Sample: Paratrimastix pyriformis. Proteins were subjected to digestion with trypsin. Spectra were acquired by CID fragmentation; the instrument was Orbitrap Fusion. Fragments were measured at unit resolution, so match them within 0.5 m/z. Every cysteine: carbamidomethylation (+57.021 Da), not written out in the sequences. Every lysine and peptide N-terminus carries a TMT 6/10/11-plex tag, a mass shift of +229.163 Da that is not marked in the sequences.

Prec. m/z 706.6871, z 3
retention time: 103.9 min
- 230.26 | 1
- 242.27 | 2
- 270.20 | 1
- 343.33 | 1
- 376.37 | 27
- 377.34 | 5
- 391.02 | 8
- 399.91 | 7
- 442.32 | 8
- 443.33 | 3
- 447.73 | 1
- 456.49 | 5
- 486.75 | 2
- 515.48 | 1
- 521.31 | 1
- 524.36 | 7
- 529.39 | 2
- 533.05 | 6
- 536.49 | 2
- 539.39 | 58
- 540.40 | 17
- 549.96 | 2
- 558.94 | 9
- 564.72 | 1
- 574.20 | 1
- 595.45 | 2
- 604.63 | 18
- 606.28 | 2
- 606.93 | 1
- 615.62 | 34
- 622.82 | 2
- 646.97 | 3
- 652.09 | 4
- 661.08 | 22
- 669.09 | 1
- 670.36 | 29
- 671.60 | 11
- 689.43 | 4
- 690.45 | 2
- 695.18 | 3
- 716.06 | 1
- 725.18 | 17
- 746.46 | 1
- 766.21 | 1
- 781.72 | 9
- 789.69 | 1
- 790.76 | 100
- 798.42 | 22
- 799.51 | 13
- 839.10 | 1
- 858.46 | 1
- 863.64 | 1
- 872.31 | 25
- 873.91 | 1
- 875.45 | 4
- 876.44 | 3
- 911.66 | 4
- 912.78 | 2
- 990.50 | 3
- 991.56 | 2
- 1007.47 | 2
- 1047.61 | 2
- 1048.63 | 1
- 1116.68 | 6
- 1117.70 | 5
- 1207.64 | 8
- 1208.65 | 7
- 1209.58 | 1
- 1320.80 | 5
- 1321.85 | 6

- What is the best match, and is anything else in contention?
  LVSCGEDGCIQMYK (confidence 0.99)

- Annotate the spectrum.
  790.76: b12^2; 539.39: y2; 670.36: y3; 376.37: y1; 872.31: b13^2; 798.42: y4; 661.08: b10^2; 604.63: b9^2; 725.18: b11^2; 540.40: y2+i; 799.51: y4+i; 781.72: b12-H2O^2; 442.32: b2; 1207.64: b9; 524.36: b8^2; 399.91: y4^2; 1208.65: b9+i; 1320.80: b10; 456.49: y5^2; 377.34: y1+i; 911.66: y5; 875.45: b6; 652.09: b10-H2O^2; 689.43: b4; 443.33: b2+i; 990.50: b7; 595.45: b9-H2O^2; 912.78: y5+i; 991.56: b7+i

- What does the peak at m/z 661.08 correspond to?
  Peak at m/z 661.08, assigned b10^2: the first 10 residues (LVSCGEDGCI), charge 2+.

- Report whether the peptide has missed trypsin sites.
  There are none.

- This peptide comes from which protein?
  WD repeat protein 61 (PAPYR_2648, A0ABQ8UQR9), residues 291 to 304.